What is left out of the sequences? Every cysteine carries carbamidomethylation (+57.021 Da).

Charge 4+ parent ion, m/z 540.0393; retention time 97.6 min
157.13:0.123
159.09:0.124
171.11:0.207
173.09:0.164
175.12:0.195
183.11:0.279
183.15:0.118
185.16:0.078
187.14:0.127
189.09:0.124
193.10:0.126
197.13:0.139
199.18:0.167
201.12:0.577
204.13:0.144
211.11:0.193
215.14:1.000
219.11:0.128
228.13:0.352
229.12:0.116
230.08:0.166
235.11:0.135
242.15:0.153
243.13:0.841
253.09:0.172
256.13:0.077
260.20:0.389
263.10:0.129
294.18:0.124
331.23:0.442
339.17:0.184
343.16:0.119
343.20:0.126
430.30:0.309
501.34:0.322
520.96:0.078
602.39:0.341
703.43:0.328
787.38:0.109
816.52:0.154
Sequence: LEVQYFHDHATLTTAVALK
Confidence: 90%
Other candidates: nothing close
Formula: C99H153N25O29; Error: +0.7 ppm; Bond coverage: 8 of 18; Order not shown by the fragments: L1-E2, V3-T11, L18-K19
Assigned peaks:
260.20 y2
331.23 y3
430.30 y4
501.34 y5
602.39 y6
703.43 y7
816.52 y8
243.13 b2
215.14 a2
171.11 int(AV)
173.09 int(AT)
201.12 int(EV-CO)
211.11 int(EV-H2O)
228.13 int(VQ)
229.12 int(EV)
242.15 int(AVA)
253.09 int(HD)
343.20 int(TAVA)

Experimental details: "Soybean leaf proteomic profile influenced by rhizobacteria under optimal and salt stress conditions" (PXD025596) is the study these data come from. Sample from Glycine max. Digestion enzyme: trypsin. The instrument in this experiment was Q Exactive HF.